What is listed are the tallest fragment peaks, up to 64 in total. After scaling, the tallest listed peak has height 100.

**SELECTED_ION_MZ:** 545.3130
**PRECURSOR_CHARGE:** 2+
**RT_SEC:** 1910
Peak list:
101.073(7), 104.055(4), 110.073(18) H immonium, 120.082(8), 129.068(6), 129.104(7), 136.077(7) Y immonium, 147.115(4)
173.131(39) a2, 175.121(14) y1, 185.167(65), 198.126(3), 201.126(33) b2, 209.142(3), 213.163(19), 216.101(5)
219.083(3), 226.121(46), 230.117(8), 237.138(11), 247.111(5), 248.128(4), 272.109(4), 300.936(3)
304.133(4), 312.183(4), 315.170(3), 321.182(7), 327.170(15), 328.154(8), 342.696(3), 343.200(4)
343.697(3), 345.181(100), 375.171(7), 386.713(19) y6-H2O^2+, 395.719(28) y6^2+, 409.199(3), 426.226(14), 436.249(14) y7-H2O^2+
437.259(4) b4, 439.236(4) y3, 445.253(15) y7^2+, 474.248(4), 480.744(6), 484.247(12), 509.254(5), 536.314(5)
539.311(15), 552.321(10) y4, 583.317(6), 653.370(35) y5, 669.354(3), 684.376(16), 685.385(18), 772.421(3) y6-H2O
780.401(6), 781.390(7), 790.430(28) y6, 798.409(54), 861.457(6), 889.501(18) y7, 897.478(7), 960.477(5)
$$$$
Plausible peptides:
#1 TVVHTITYR, 0.99
Modified residues: none; Precursor error: +12.5 ppm; Cleavages seen: 6 of 8; Residues whose order the peaks leave open: T1-V2, T7-Y8

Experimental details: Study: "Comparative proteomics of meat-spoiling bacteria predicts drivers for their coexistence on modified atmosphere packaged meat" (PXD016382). Conditions of this sample: material: bacterial cells; medium: meat simulation medium; time: exponential growth phase. Proteolysis was carried out with trypsin. Data were collected with HCD fragmentation on Q Exactive HF-X.